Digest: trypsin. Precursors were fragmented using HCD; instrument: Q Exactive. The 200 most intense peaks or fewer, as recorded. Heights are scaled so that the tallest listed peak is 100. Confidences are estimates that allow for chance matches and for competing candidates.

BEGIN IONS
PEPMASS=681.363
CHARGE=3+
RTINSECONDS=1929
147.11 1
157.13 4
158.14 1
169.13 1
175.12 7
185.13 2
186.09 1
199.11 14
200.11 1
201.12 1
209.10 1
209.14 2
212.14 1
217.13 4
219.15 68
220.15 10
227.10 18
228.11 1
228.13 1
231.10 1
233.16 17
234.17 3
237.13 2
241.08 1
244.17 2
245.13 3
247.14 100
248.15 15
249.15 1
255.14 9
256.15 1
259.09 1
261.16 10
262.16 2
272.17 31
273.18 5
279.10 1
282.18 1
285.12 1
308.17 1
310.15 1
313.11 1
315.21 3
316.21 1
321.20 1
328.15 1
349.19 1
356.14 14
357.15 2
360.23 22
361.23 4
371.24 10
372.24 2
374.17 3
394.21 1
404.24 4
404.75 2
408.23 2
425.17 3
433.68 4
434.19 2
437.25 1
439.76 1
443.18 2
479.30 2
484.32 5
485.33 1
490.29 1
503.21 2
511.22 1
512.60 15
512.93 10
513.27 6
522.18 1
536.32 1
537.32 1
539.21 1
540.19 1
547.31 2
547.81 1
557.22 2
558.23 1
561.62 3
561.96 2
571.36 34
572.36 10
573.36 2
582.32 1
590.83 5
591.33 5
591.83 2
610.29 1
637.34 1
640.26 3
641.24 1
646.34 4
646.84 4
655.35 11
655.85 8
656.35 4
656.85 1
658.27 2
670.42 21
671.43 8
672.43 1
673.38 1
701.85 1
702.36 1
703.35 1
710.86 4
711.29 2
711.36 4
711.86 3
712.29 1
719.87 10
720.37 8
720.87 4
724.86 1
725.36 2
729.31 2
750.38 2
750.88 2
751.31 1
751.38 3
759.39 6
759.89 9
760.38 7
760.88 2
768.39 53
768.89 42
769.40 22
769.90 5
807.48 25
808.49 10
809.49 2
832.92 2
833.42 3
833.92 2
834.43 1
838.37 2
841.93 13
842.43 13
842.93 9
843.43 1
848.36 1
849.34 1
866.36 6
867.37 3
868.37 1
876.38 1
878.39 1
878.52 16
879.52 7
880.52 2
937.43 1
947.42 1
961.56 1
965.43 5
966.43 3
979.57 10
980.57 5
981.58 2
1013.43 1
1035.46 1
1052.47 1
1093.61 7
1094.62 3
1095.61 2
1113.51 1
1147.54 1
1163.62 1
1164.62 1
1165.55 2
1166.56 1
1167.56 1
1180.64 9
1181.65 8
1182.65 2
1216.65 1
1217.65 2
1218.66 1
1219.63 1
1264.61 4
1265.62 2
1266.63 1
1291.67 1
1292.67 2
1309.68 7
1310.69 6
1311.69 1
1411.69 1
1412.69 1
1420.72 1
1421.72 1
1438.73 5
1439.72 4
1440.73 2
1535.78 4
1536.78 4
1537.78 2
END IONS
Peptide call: VFIFPEESNTAHVSLVPR (firm, 99%)
Modified residues: none | Intensity explained: 86% | Observed mass: 2041.067 Da | Order not fixed by the main ion series: V1-F2
Ions assigned: 175.12 y1, 199.11 internal-PE-CO, 200.11 internal-PE-CO isotope, 201.12 internal-SL, 209.10 internal-AH, 209.14 internal-HV-CO, 217.13 internal-FP-CO, 219.15 a2, 220.15 a2 isotope, 227.10 internal-PE, 228.11 internal-PE isotope, 231.10 internal-EE-CO, 233.16 internal-FI-CO, 234.17 internal-FI-CO isotope, 237.13 internal-HV, 241.08 internal-EE-H2O, 245.13 internal-FP, 247.14 b2, 248.15 b2 isotope, 249.15 b2 2nd isotope, 255.14 y2-NH3, 256.15 y2-NH3 isotope, 259.09 internal-EE, 261.16 internal-FI, 262.16 internal-FI isotope, 272.17 y2, 273.18 y2 isotope, 308.17 internal-AHV, 310.15 internal-TAH, 356.14 internal-PEE, 357.15 internal-PEE isotope, 360.23 b3, 361.23 b3 isotope, 371.24 y3, 372.24 y3 isotope, 374.17 internal-FPE, 404.24 y7 2+, 404.75 y7 2+ isotope, 408.23 internal-FIF, 437.25 internal-HVSL, 439.76 y8 2+, 443.18 internal-PEES, 484.32 y4, 485.33 y4 isotope, 490.29 y9 2+, 503.21 internal-FPEE, 547.31 y10 2+, 547.81 y10 2+ isotope, 557.22 internal-PEESN, 558.23 internal-PEESN isotope, 561.62 y15 3+, 561.96 y15 3+ isotope, 571.36 y5, 572.36 y5 isotope, 573.36 y5 2nd isotope, 590.83 y11 2+, 591.33 y11 2+ isotope, 591.83 y11 2+ 2nd isotope, 646.34 y12-H2O 2+, 646.84 y12-H2O 2+ isotope, 655.35 y12 2+, 655.85 y12 2+ isotope, 656.35 y12 2+ 2nd isotope, 656.85 y12 2+ 3rd isotope, 658.27 internal-PEESNT, 670.42 y6, 671.43 y6 isotope, 672.43 y6 2nd isotope, 710.86 y13-H2O 2+, 711.36 y13-H2O 2+ isotope, 711.86 y13-H2O 2+ 2nd isotope, 719.87 y13 2+, 720.37 y13 2+ isotope, 720.87 y13 2+ 2nd isotope, 759.39 y14-H2O 2+, 759.89 y14-NH3 2+, 760.38 y14-NH3 2+ isotope, 760.88 y14-NH3 2+ 2nd isotope, 768.39 y14 2+, 768.89 y14 2+ isotope, 769.40 y14 2+ 2nd isotope, 769.90 y14 2+ 3rd isotope, 807.48 y7, 808.49 y7 isotope, 809.49 y7 2nd isotope, 832.92 y15-H2O 2+, 833.42 y15-NH3 2+, 833.92 y15-NH3 2+ isotope, 834.43 y15-NH3 2+ 2nd isotope, 841.93 y15 2+, 842.43 y15 2+ isotope, 842.93 y15 2+ 2nd isotope, 843.43 y15 2+ 3rd isotope, 878.52 y8, 879.52 y8 isotope, 880.52 y8 2nd isotope, 961.56 y9-H2O, 979.57 y9, 980.57 y9 isotope, 981.58 y9 2nd isotope, 1093.61 y10, 1094.62 y10 isotope, 1095.61 y10 2nd isotope, 1147.54 b10-NH3, 1163.62 y11-NH3, 1164.62 y11-NH3 isotope, 1180.64 y11, 1181.65 y11 isotope, 1182.65 y11 2nd isotope, 1291.67 y12-H2O, 1292.67 y12-H2O isotope, 1309.68 y12, 1310.69 y12 isotope, 1311.69 y12 2nd isotope, 1420.72 y13-H2O, 1421.72 y13-H2O isotope, 1438.73 y13, 1439.72 y13 isotope, 1440.73 y13 2nd isotope, 1535.78 y14, 1536.78 y14 isotope, 1537.78 y14 2nd isotope